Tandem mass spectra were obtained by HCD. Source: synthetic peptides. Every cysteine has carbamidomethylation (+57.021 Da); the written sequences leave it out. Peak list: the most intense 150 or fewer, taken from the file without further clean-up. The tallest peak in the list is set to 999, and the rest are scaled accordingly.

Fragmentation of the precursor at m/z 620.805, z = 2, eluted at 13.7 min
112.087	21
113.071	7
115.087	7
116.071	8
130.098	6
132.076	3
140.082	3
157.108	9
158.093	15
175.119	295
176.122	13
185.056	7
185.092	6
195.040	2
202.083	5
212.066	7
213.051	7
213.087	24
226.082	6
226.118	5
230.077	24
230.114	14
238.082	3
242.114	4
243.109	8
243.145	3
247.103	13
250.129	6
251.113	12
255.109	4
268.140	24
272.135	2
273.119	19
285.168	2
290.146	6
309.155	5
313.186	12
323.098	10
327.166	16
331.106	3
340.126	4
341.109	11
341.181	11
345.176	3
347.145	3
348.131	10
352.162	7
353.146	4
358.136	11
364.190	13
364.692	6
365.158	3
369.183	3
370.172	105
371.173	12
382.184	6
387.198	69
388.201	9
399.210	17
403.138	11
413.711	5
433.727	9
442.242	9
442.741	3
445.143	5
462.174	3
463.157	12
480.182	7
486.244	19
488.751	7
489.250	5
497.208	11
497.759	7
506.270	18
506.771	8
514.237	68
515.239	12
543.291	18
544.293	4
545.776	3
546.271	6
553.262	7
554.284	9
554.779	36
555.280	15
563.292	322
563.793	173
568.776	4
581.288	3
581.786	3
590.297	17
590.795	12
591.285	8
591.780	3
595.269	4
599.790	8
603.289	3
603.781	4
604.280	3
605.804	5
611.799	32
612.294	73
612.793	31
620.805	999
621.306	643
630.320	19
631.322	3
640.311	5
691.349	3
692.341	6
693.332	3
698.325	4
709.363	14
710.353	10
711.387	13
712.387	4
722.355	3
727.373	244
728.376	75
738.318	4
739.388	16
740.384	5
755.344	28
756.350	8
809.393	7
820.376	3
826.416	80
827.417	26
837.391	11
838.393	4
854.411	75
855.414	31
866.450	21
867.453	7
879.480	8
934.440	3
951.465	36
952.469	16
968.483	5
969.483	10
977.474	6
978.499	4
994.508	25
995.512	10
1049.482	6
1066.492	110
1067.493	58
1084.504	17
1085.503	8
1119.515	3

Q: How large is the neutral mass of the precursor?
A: Applying (m/z − 1.00728) × 2 yields 1239.595 Da.

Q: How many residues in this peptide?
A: 11 residues long.

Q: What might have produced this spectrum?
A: DNQRPSGVPDR
Probability correct: 99%

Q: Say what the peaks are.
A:
112.087: R-NH3 immonium
157.108: y1-H2O
158.093: y1-NH3
175.119: y1
176.122: y1 iso1
185.092: PS internal
202.083: a2
212.066: b2-H2O
213.051: b2-NH3
213.087: PD internal
230.077: b2
242.114: PSG internal
243.109: NQ internal
272.135: y2-H2O
273.119: y2-NH3
285.168: QR internal
290.146: y2
340.126: b3-H2O
341.109: b3-NH3
341.181: PSGV internal
358.136: b3
364.190: y7^2+
364.692: y7^2+ iso1
370.172: y3-NH3
371.173: y3-NH3 iso1
387.198: y3
388.201: y3 iso1
399.210: NQR internal
433.727: y8-NH3^2+
442.242: y8^2+
442.741: y8^2+ iso1
486.244: a4
497.208: b4-NH3
497.759: y9-NH3^2+
506.270: y9^2+
506.771: y9^2+ iso1
514.237: b4
515.239: b4 iso1
543.291: y5
544.293: y5 iso1
553.262: PSGVPD internal
554.284: y10-H2O^2+
554.779: y10-NH3^2+
555.280: y10-NH3^2+ iso1
563.292: y10^2+
563.793: y10^2+ iso1
611.799: prec-H2O^2+
612.294: prec-NH3^2+
612.793: prec-NH3^2+ iso1
620.805: prec^2+
621.306: prec^2+ iso1
630.320: y6
631.322: y6 iso1
698.325: b6
709.363: y7-H2O
710.353: y7-NH3
727.373: y7
728.376: y7 iso1
738.318: b7-NH3
755.344: b7
756.350: b7 iso1
826.416: a8
827.417: a8 iso1
837.391: b8-NH3
838.393: b8-NH3 iso1
854.411: b8
855.414: b8 iso1
866.450: y8-NH3
867.453: y8-NH3 iso1
934.440: b9-NH3
951.465: b9
952.469: b9 iso1
994.508: y9-NH3
995.512: y9-NH3 iso1
1066.492: b10
1067.493: b10 iso1

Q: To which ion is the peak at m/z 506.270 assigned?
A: That's y9^2+ at m/z 506.270, in other words the last 9 residues (QRPSGVPDR), charge 2+.

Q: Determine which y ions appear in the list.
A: y1, y2, y3, y5, y6, y7, y8, y9 and y10.